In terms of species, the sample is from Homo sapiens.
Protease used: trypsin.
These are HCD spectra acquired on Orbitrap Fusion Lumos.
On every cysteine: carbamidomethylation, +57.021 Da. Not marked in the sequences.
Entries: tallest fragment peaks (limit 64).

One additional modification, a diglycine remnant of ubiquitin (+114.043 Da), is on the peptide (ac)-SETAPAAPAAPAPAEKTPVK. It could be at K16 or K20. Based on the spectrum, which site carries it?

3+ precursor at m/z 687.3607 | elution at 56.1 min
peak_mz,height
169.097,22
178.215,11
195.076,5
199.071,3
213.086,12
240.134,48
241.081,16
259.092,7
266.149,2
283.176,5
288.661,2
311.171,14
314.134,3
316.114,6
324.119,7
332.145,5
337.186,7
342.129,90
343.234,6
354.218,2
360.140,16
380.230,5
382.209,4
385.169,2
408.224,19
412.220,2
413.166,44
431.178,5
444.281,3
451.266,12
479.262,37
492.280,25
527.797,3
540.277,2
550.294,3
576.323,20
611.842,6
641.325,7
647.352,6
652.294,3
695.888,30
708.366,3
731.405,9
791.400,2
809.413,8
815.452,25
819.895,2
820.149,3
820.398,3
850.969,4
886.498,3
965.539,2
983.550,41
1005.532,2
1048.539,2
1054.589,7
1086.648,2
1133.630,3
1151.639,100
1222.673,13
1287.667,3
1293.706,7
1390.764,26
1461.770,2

Localized to K16: (ac)-SETAPAAPAAPAPAEK(gg)TPVK. The observation of y3 at 343.234 and y4 at 444.281 is consistent with K16 and inconsistent with K20.

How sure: firm
Peak assignments: y10 at 1151.64, b3-H2O at 342.13, APA internal at 240.13, b4-H2O at 413.17, y8 at 983.55, PAAPAA internal at 479.26, y13^2 at 695.89, y13 at 1390.76, y6 at 815.45, y8^2 at 492.28, AP internal at 169.10, y10^2 at 576.32, PAAPA internal at 408.22, b2-H2O at 241.08, b3 at 360.14, APAA internal at 311.17, y11 at 1222.67, y14^2 at 731.41, PAAP internal at 337.19, y12 at 1293.71, y9 at 1054.59, b2 at 259.09, PAEK(gg)T internal at 641.33, y3 at 343.23, y11^2 at 611.84, b4 at 431.18, a3 at 332.15, y17^2 at 850.97, y7 at 886.50, y4 at 444.28, y9^2 at 527.80, b7-H2O at 652.29, y10-H2O at 1133.63, PAPAEK(gg) internal at 708.37, y8-H2O at 965.54, PAEK(gg) internal at 540.28, PAP internal at 266.15